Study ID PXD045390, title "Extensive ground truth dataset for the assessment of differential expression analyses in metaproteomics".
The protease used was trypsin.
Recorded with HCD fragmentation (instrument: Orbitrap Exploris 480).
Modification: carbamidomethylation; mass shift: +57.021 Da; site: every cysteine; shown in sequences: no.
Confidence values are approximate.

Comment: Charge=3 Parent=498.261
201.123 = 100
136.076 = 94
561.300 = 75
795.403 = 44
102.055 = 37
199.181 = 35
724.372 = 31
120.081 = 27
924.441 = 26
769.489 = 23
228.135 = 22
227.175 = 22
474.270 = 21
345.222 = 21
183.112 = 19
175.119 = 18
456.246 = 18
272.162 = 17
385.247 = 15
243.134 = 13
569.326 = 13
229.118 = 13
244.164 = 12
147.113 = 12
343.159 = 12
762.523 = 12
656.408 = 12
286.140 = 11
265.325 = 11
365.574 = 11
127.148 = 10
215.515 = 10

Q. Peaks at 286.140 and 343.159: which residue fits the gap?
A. The distance between the peaks is 57.019, which fits the residue mass of glycine (G), 57.021.

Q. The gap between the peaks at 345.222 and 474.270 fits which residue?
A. The observed gap, 129.048, agrees with the residue mass of glutamate (E), 129.043.

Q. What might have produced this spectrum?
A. {"DLGGLLEAYSEVAR": "confident"}

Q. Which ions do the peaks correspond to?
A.
102.06	immonium E
136.08	immonium Y
175.12	y1
199.18	internal-LL-CO
201.12	a2
227.18	internal-LL
228.14	internal-LGG
229.12	b2
243.13	internal-LE
286.14	b3
343.16	b4
345.22	y3
456.25	b5
474.27	y4
561.30	y5
569.33	b6
724.37	y6
795.40	y7
924.44	y8

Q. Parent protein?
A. Phosphoribosylaminoimidazole-succinocarboxamide synthase (purC, Q1MG29, Rhizobium johnstonii), residues 221 to 234 (shared; other genes: 1).

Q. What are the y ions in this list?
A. y1, y3, y4, y5, y6, y7 and y8.

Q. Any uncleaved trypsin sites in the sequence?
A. Zero.

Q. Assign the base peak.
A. The m/z 201.123 peak is a2, meaning the first 2 residues (DL), charge 1+, minus CO.